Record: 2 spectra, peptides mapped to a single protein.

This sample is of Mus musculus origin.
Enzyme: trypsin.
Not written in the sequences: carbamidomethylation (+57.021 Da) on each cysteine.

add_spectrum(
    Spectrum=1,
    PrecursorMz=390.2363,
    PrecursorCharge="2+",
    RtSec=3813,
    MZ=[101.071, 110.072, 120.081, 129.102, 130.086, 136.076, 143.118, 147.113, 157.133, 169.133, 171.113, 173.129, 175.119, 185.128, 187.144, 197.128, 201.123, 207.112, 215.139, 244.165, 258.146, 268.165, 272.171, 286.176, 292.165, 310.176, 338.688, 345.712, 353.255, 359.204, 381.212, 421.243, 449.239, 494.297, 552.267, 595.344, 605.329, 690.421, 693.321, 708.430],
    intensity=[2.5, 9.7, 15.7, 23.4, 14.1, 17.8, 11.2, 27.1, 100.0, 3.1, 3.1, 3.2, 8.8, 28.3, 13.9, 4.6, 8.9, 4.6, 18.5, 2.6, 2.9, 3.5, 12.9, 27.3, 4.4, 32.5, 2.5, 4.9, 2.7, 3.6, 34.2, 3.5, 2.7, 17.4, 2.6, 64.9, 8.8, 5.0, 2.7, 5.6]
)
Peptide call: ALTLAYK, probability 99%
Matched peaks:
129.102,y1-H2O
130.086,y1-NH3
136.076,Y immonium
147.113,y1
157.133,a2
185.128,b2
187.144,internal LT-CO
197.128,internal LT-H2O
215.139,internal LT
268.165,b3-H2O
286.176,b3
292.165,y2-H2O
310.176,y2
345.712,y6-H2O 2+
381.212,y3
449.239,internal TLAY
494.297,y4
595.344,y5
690.421,y6-H2O
708.430,y6

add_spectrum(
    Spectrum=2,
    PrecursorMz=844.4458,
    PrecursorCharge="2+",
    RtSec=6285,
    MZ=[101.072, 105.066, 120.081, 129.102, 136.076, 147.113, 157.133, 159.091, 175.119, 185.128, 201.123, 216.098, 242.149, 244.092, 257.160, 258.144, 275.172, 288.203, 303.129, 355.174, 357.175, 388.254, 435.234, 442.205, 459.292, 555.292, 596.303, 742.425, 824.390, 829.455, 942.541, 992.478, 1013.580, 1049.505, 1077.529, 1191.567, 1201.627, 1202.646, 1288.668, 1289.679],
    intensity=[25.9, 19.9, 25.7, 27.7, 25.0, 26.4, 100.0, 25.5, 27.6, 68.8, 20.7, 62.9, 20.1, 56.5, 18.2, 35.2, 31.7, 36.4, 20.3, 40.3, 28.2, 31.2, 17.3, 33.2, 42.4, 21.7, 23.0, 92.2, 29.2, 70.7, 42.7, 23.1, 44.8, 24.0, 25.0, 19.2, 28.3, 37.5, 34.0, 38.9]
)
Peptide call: AISQSGMALSPWAIQK, probability 99%
Matched peaks:
101.072,Q immonium
129.102,y1-H2O
147.113,y1
157.133,a2
159.091,W immonium
185.128,b2
201.123,internal IS
216.098,internal SQ
242.149,internal IQ
257.160,y2-H2O
258.144,y2-NH3
275.172,y2
303.129,internal SQS
355.174,internal PWA
388.254,y3
442.205,internal SPWA
459.292,y4
742.425,y6
829.455,y7
942.541,y8
1013.580,y9
1201.627,y11
1288.668,y12
1289.679,y12 iso1

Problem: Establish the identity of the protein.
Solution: Bile salt-activated lipase (Cel, Q64285).

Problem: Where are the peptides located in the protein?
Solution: AISQSGMALSPWAIQK (236-251), ALTLAYK (285-291).

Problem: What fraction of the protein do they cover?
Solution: Out of 599 residues, 23; that is 4%.